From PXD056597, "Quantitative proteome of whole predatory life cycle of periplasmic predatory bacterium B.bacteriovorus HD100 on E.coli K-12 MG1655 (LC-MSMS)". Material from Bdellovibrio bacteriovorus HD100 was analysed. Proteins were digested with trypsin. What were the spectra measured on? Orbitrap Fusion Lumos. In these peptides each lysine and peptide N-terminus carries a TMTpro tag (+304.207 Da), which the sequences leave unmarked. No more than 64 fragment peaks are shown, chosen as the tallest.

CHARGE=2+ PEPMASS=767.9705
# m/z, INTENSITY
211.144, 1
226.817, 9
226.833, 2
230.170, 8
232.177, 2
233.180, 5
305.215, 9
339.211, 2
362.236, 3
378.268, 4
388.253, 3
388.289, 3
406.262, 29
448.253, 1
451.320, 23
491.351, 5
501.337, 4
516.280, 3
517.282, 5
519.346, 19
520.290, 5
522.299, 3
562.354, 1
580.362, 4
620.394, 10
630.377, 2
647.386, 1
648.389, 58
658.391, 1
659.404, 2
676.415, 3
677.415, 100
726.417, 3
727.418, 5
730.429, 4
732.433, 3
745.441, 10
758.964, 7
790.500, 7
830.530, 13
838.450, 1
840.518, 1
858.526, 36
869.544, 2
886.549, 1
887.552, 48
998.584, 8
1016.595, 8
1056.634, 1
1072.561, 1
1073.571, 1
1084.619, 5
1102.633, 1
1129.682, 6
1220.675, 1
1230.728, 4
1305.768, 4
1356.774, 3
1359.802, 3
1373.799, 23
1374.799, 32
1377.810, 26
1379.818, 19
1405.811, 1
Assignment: TIEPLPEK
How sure: 99%
Modifications: only the fixed ones; Molecular formula: C58[13C]14H121N11[15N]4O20; Monoisotopic mass: 1533.9263 Da; Error: +0.1 ppm; Matched intensity: 68%; Protein's organism: Bdellovibrio bacteriovorus
What each peak is: y1 451.320, y2 580.362, y3 677.415, y4 790.500, y5 887.552, y6 1016.595, y7 1129.682, b1 406.262, b2 519.346, b3 648.389, b4 745.441, b5 858.526, b7 1084.619, y2-H2O 562.354, y3-H2O 659.404, y5-H2O 869.544, y6-H2O 998.584, b2-H2O 501.337, b3-H2O 630.377, b5-H2O 840.518, a1 378.268, a2 491.351, a3 620.394, a5 830.530, precursor-H2O++ 758.964, internal PL 211.144, tag ion 305.215